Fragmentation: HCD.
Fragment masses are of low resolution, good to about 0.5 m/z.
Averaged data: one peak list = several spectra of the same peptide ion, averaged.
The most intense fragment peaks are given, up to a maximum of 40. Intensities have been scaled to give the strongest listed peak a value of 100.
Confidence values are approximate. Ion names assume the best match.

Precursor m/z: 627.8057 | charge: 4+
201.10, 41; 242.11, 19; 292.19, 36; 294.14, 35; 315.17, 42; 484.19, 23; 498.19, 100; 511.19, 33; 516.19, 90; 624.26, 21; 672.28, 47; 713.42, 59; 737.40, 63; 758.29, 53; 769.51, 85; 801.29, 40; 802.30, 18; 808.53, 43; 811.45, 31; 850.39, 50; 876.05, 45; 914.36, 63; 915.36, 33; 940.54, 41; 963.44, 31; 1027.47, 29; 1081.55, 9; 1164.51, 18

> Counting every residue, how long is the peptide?
It contains 23 residues.

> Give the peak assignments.
294.14 (y2 +M[Oxidation]K); 672.28 (y6); 801.29 (y7 +E); 914.36 (y8 +L); 1027.47 (y9 +I); 1164.51 (y10 +H); 769.51 (y13²⁺ +IME); 876.05 (y16²⁺ +AAA); 940.54 (y17²⁺ +E); 516.19 (b5); 315.17 (b6²⁺ +I); 758.29 (b7 +E); 511.19 (y4-NH3); 498.19 (b5-H2O); 802.30 (y7 M+1); 915.36 (y8 M+1)

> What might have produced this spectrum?
HHPGSIEAAAIMEHILEGSSFM[Oxidation]K
Conf.: 99%
Other candidates: none found

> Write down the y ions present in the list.
y2, y6, y7, y8, y9, y10, y13, y16 and y17.

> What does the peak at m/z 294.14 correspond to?
It is y2 at m/z 294.14: the last 2 residues (MK), charge 1+.